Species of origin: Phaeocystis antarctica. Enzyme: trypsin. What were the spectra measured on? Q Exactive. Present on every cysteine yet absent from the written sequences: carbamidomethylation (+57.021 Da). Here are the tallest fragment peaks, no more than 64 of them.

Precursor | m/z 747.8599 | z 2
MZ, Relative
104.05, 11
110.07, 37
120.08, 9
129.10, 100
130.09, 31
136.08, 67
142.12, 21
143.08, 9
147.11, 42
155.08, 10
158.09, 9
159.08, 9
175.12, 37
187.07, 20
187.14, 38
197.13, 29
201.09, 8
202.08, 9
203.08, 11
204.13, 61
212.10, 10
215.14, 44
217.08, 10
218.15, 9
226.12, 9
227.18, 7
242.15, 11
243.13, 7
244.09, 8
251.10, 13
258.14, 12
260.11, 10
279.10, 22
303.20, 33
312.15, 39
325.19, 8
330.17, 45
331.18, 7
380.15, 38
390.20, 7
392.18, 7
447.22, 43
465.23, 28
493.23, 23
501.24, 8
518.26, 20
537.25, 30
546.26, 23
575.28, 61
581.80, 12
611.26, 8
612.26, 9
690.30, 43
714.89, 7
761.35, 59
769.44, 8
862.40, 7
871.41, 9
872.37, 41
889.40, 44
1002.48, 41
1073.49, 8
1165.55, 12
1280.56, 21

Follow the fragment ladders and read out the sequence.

The precursor m/z of 747.8599 at charge 2+ translates to a neutral mass of 1493.705 Da.

Start at 19.018 (water plus a proton) and follow the y series from the C-terminus:
y1 147.11: +128.09 = K
y3 390.20: +243.09 = a gap that fits D + Q, or E + N, or G + W (order open)
y4 447.22: +57.02 = G
y5 518.26: +71.04 = A
y6 575.28: +57.02 = G
y7 690.30: +115.02 = D
y8 761.35: +71.05 = A
y9 889.40: +128.05 = Q
y10 1002.48: +113.08 = L/I
y11 1165.55: +163.07 = Y
y12 1280.56: +115.01 = D
Remainder from the last y ion to MH+: 214.15 = an unresolved gap

b ladder as read from the N-terminus, with a proton (1.007) as the base:
b2 215.14: +214.13 = a gap that fits L/I + T (order open)
b3 330.17: +115.03 = D
b4 493.23: +163.06 = Y

Partial sequence: (214.13 Da)DYLQADGAG(243.09 Da)K. L stands for leucine or isoleucine, which have the same mass.

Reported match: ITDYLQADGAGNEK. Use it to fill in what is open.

214.13 Da is IT, whose residues add up to 214.132.
243.09 Da is NE, whose residues add up to 243.086.
Calculated mass 1493.700 Da; observed 1493.705 Da.

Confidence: confident, 99%
Fragment annotation: {"147.11": "y1", "390.20": "y3", "447.22": "y4", "518.26": "y5", "575.28": "y6", "690.30": "y7", "761.35": "y8", "889.40": "y9", "1002.48": "y10", "1165.55": "y11", "1280.56": "y12", "215.14": "b2", "330.17": "b3", "493.23": "b4", "129.10": "y1-18", "130.09": "y1-17", "258.14": "y2-18", "501.24": "y5-17", "871.41": "y9-18", "872.37": "y9-17", "197.13": "b2-18", "312.15": "b3-18", "187.14": "a2", "465.23": "a4", "159.08": "int AD-28", "187.07": "int AD", "217.08": "int TD", "242.15": "int LQ", "244.09": "int NE", "251.10": "int DY-28", "279.10": "int DY", "380.15": "int TDY", "392.18": "int DYL", "136.08": "imm(Y)"}